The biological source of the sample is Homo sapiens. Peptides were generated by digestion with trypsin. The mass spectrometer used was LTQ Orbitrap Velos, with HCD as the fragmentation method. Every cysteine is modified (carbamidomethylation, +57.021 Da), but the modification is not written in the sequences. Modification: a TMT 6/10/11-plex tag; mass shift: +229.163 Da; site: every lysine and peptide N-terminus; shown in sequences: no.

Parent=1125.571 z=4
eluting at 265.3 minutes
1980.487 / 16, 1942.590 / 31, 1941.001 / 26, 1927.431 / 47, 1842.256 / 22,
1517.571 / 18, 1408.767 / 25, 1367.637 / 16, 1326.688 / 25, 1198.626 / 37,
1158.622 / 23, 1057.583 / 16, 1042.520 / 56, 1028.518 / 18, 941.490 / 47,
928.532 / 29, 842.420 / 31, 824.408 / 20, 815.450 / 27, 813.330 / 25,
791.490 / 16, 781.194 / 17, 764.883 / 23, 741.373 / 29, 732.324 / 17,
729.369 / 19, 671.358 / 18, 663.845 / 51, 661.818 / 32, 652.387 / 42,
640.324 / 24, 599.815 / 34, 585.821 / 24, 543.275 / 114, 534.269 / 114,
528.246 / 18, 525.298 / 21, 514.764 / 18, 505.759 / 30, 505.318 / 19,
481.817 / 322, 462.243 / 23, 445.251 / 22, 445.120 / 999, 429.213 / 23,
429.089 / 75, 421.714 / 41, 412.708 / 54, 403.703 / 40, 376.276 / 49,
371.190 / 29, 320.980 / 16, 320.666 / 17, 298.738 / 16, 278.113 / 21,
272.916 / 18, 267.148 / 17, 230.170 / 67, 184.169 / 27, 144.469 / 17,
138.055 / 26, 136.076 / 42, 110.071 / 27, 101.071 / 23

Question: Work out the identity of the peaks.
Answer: 376.276: y1, 505.318: y2, 652.387: y3, 815.450: y4, 928.532: y5, 1057.583: y6, 1158.622: y7, 1408.767: y9, 1042.520: y15++, 525.298: b3, 640.324: b4, 320.666: b4++, 741.373: b5, 371.190: b5++, 842.420: b6, 421.714: b6++, 941.490: b7, 1028.518: b8, 514.764: b8++, 543.275: b9++, 1198.626: b10, 599.815: b10++, 1326.688: b11, 663.845: b11++, 729.369: b12++, 764.883: b13++, 824.408: b6-H2O, 412.708: b6-H2O++, 462.243: b7-H2O++, 505.759: b8-H2O++, 534.269: b9-H2O++, 429.213: int PPYA, 101.071: imm. Q, 110.071: imm. H, 136.076: imm. Y, 230.170: tag ion

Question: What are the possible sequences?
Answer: SAHDTTVSGLQMALDVYNGLLPPYASCHLTELYFEK
Reliability: 99%

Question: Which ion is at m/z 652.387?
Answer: The signal at m/z 652.387 is annotated y3: the last 3 residues (FEK), charge 1+.